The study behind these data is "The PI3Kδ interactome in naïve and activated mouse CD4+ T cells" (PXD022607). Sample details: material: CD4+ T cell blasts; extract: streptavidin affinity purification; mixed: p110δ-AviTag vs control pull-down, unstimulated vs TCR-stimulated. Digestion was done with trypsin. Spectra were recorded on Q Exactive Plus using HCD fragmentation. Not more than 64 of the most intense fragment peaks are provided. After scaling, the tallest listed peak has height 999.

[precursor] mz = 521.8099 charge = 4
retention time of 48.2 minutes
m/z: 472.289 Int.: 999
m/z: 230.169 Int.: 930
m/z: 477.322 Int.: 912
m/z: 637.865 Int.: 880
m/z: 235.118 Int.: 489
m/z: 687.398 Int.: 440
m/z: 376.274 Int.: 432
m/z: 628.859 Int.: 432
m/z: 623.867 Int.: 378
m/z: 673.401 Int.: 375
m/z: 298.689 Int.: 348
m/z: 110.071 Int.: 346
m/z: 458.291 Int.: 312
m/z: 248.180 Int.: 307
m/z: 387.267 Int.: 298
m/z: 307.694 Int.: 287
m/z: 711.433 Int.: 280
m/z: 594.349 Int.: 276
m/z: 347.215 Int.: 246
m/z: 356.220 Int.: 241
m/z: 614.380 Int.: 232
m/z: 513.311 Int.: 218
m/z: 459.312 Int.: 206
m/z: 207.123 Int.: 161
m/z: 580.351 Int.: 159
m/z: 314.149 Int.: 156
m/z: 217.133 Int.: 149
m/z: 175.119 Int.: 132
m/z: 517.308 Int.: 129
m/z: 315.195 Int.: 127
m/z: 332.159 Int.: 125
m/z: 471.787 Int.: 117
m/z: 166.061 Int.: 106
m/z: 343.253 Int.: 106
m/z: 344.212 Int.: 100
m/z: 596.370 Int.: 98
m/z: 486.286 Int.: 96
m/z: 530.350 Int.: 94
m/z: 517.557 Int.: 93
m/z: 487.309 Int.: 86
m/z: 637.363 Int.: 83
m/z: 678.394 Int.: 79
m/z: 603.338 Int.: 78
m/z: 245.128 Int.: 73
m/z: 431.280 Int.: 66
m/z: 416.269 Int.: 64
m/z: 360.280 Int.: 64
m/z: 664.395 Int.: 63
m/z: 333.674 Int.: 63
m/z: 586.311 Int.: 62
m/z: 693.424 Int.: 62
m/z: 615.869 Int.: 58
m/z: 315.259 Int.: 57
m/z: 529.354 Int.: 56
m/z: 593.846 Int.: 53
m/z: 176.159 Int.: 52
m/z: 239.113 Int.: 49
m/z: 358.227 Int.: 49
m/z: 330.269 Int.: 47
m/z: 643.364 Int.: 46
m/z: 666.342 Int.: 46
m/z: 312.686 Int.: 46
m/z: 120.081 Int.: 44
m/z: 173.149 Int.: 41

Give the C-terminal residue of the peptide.
Lysine, i.e. K.

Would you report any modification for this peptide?
Yes, list a TMT 6/10/11-plex tag on the N-terminus, a TMT 6/10/11-plex tag on K4 and a TMT 6/10/11-plex tag on K12.

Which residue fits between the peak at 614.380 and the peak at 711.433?
Between the peaks lies a gap of 97.053, matching proline (P), for which the residue mass is 97.053.

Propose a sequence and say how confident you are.
[TMT6plex]-NQNK[TMT6plex]PFSVPHTK[TMT6plex] 99%

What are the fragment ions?
110.071 → imm(H)
120.081 → imm(F)
207.123 → internal PH-CO
217.133 → internal PF-CO
230.169 → whole tag
235.118 → internal PH
239.113 → internal HT
245.128 → internal PF
298.689 → y(3)-H2O++
307.694 → y(3)++
314.149 → internal PFS-H2O
332.159 → internal PFS
344.212 → b(1)+
347.215 → y(4)-H2O++
356.220 → y(4)++
376.274 → y(1)+
459.312 → y(2)-H2O+
472.289 → b(4)++
477.322 → y(2)+
517.308 → parent-H2O++++
517.557 → parent-NH3++++
586.311 → b(3)+
594.349 → b(6)++
596.370 → y(3)-H2O+
614.380 → y(3)+
628.859 → b(7)-H2O++
637.865 → b(7)++
678.394 → b(8)-H2O++
687.398 → b(8)++
693.424 → y(4)-H2O+
711.433 → y(4)+

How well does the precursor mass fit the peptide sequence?
The theoretical value, m/z 521.8109, yields a relative error of -2.0 ppm.